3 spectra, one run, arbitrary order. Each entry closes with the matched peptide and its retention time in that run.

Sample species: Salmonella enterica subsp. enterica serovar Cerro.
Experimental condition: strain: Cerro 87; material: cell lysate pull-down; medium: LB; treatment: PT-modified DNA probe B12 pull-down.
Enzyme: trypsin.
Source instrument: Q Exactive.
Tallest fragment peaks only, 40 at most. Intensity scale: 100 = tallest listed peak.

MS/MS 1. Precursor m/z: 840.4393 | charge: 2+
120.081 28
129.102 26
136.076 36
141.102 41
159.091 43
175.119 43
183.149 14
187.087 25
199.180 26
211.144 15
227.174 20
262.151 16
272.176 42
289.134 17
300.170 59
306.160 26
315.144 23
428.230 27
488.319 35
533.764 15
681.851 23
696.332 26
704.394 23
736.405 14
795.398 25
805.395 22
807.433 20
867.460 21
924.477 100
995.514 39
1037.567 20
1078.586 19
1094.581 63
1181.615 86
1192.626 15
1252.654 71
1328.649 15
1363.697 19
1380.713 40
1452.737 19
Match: LWQASGLGYTDLISR
Est. probability: 0.99
Annotated peaks: {"924.477": "y8+", "1181.615": "y11+", "1252.654": "y12+", "1094.581": "y10+", "300.170": "b2+", "159.091": "imm W", "175.119": "y1+", "272.176": "a2+", "1380.713": "y13+", "136.076": "imm Y", "488.319": "y4+", "428.230": "b3+", "199.180": "internal-LI-CO", "315.144": "internal-WQ", "681.851": "y13-H2O++", "704.394": "y6+", "867.460": "y7+", "227.174": "internal-LI", "1037.567": "y9+", "1363.697": "y13-NH3+", "262.151": "y2+"}
Retention time: 44.5 min

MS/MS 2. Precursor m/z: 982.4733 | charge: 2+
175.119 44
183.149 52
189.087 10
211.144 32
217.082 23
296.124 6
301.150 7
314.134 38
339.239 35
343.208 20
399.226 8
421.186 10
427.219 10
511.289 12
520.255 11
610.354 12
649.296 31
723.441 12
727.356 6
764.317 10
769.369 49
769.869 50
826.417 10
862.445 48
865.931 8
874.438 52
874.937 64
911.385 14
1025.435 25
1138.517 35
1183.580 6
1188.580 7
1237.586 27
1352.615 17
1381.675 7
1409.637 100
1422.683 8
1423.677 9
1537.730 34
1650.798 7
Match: SEPIKGDVLNFDEVMDR
Est. probability: 0.99
Annotated peaks: {"1409.637": "y12+", "874.937": "y15++ 13C", "183.149": "internal-PI-CO", "874.438": "y15++", "769.869": "y13++ 13C", "769.369": "y13++", "175.119": "y1+", "314.134": "b3+", "339.239": "internal-PIK", "1138.517": "y9+", "1537.730": "y13+", "211.144": "internal-PI", "649.296": "y5+", "1237.586": "y10+", "1025.435": "y8+", "217.082": "b2+", "1352.615": "y11+", "911.385": "y7+", "511.289": "internal-PIKGD", "610.354": "internal-PIKGDV", "520.255": "y4+", "421.186": "y3+", "764.317": "y6+", "427.219": "b4+", "189.087": "a2+", "399.226": "a4+", "865.931": "y15-NH3++", "301.150": "internal-KGD", "727.356": "b7+", "296.124": "b3-H2O+"}
Retention time: 40.0 min

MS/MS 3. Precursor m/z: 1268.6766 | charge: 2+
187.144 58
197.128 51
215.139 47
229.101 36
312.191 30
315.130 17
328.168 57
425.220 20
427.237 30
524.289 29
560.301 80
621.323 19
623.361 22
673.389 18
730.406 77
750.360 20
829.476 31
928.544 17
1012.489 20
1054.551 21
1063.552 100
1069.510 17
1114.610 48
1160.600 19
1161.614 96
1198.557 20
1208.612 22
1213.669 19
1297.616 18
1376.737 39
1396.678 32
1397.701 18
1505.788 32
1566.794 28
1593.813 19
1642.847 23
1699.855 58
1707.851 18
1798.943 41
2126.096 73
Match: TIPVPMVVGHEYVGEVVGIGQEVK
Est. probability: 0.99
Annotated peaks: {"1063.552": "y20++", "1161.614": "y22++", "560.301": "y5+", "730.406": "y7+", "2126.096": "y20+", "187.144": "a2+", "1699.855": "y16+", "328.168": "internal-VPM", "197.128": "b2-H2O+", "1114.610": "y11+", "215.139": "b2+", "1798.943": "y17+", "1376.737": "y13+", "229.101": "internal-PM", "1505.788": "y14+", "829.476": "y8+", "427.237": "internal-VPMV", "312.191": "b3+", "524.289": "internal-PVPMV", "1642.847": "y15+", "623.361": "internal-PVPMVV", "1054.551": "y20-H2O++", "425.220": "internal-PVPM", "1160.600": "b11+", "1213.669": "y12+", "1707.851": "b16+", "673.389": "y6+", "928.544": "y9+", "315.130": "internal-GQE"}
Retention time: 50.4 min